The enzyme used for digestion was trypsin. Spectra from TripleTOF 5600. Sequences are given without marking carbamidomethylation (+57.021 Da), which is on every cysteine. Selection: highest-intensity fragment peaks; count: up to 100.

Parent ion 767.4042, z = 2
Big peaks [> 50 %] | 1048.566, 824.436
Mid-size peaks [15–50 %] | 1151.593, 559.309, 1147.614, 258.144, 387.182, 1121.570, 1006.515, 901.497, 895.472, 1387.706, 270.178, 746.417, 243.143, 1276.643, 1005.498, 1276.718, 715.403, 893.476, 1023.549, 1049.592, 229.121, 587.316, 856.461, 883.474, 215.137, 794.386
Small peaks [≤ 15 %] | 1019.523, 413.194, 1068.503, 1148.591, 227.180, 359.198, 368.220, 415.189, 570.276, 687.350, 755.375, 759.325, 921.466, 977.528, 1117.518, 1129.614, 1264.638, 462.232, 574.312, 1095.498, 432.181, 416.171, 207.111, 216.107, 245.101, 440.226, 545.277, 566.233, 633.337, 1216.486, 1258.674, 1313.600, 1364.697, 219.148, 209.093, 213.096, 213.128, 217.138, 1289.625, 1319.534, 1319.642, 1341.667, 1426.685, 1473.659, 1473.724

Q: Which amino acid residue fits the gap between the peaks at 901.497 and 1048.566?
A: They sit 147.069 apart, and that matches phenylalanine (F) (residue mass 147.068).

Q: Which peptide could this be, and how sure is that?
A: {"SGIEVFWRPLSDK": "99%"}

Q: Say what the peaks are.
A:
559.309  y5
715.403  y6
901.497  y7
1048.566  y8
1147.614  y9
574.312  y9++
1276.643  y10
258.144  b3
387.182  b4
1387.706  b12
883.474  y7-H2O
1129.614  y9-H2O
1258.674  y10-H2O

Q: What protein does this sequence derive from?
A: Alpha-galactosidase (LOC110529695, A0A060X3E5), residues 324 to 336.

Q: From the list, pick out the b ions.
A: b3, b4 and b12.